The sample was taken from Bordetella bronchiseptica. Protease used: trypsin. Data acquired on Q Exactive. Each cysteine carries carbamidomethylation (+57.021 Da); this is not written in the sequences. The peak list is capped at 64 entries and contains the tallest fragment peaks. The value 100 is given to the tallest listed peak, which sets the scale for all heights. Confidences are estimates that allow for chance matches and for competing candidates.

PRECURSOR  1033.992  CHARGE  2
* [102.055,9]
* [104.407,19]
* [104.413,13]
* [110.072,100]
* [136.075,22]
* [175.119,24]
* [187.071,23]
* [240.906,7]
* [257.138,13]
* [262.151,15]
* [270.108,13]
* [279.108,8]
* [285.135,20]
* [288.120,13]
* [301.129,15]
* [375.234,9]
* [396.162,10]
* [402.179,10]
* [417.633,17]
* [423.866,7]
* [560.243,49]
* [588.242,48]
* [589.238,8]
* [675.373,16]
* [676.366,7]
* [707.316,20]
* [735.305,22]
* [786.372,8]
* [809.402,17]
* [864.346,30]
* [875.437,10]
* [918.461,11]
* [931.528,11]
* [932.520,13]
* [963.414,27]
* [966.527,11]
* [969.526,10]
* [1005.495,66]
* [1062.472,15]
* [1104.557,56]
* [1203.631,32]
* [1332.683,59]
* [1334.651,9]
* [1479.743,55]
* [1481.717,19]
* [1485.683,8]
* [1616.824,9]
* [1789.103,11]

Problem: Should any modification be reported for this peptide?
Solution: No, nothing to report.

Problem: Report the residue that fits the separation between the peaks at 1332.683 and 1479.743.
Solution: The distance between the peaks is 147.060, which fits the residue mass of phenylalanine (F), 147.068.

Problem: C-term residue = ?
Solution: Arginine, written R.

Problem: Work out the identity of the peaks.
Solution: 102.055: imm(E) | 110.072: imm(H) | 136.075: imm(Y) | 175.119: y1 | 187.071: b2 | 257.138: HF-CO internal | 262.151: y2 | 270.108: b3-H2O | 285.135: HF internal | 288.120: b3 | 301.129: YH internal | 375.234: y3 | 402.179: TYH internal | 560.243: a5 | 588.242: b5 | 675.373: y7 | 707.316: a6 | 735.305: b6 | 864.346: b7 | 918.461: y9 | 963.414: b8 | 1005.495: y10 | 1062.472: b9 | 1104.557: y11 | 1203.631: y12 | 1332.683: y13 | 1479.743: y14 | 1616.824: y15

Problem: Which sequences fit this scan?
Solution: GETYHFEVVSNESAAAISR (almost certain, 99%)

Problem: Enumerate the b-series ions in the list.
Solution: b2, b3, b5, b6, b7, b8 and b9.

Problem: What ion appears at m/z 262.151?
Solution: At m/z 262.151: y2, corresponding to the last 2 residues (SR), charge 1+.

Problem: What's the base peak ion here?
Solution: Peak at m/z 110.072, assigned imm(H): the immonium ion of histidine.

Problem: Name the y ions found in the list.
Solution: y1, y2, y3, y7, y9, y10, y11, y12, y13, y14 and y15.